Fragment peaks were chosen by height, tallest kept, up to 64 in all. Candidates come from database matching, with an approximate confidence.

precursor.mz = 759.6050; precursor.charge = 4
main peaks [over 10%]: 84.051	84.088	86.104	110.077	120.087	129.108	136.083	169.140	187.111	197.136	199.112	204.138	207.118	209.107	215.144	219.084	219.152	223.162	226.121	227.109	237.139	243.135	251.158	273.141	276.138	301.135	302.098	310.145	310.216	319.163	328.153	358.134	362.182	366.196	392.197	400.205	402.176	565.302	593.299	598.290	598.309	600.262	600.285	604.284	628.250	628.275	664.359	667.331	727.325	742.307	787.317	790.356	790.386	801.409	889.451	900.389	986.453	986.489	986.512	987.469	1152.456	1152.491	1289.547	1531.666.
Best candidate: KDMQFNDTTAHIEVNPETYHVFVDGK 90%
PTMs: none
Mass error: -7.3 ppm
Intensity explained: 30%
Cleavages seen: 8 of 25
Source protein: Urease subunit beta (ureB, P69996)
Organism: Helicobacter pylori
Precursor neutral mass: 3034.391 Da
Stretches of unproven order: K1-A10, I12-E13, V14-Y19, F22-V23, G25-K26
Identified fragments: y2-NH3 at 187.111, y2 at 204.138, b2-H2O at 226.121, b2-NH3 at 227.109, internal TAH at 310.145, y3 at 319.163, internal PET at 328.153, b3-NH3 at 358.134, y7-H2O²⁺ at 392.197, y4-H2O at 400.205, internal TYH at 402.176, y5 at 565.302, internal PETYH at 628.275, y6 at 664.359, internal PETYHV at 727.325, y7 at 801.409, b10 at 1152.491, b11 at 1289.547, b13 at 1531.666

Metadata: Recorded for this sample: organism: Helicobacter pylori. Protease: trypsin.